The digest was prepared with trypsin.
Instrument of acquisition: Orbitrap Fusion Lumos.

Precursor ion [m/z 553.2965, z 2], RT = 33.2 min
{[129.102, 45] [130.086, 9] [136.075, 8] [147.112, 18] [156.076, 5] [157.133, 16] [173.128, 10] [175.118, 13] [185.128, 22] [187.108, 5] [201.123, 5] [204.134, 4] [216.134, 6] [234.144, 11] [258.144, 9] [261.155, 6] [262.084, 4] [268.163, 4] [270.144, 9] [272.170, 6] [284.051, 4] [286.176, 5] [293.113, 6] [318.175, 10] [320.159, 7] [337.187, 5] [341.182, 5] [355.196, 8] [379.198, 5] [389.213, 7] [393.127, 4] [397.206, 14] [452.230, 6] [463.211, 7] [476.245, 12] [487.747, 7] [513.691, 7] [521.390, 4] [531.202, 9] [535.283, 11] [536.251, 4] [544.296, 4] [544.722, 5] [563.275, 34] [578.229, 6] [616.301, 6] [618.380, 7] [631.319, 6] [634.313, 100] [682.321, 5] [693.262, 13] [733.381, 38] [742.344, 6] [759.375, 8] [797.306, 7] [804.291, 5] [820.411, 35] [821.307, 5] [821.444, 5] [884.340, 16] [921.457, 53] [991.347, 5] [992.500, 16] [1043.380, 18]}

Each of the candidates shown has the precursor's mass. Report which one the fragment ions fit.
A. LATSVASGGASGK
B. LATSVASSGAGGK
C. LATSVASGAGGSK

Best fit: B
Matched fragment ions of the b and y series: 11 for A, 13 for B and 11 for C.

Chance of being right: 99%
Assigned peaks:
- y1, 147.112
- y2, 204.134
- y3, 261.155
- y5, 389.213
- y6, 476.245
- y7, 563.275
- y8, 634.313
- y9, 733.381
- y10, 820.411
- y11, 921.457
- y12, 992.500
- b2, 185.128
- b3, 286.176
- y1-H2O, 129.102
- y1-NH3, 130.086
- y2-NH3, 187.108
- y8-H2O, 616.301
- y11-H2O²⁺, 452.230
- y12-H2O²⁺, 487.747
- b3-H2O, 268.163
- b4-H2O, 355.196
- a2, 157.133
- prec-H2O²⁺, 544.296
- int. SVA, 258.144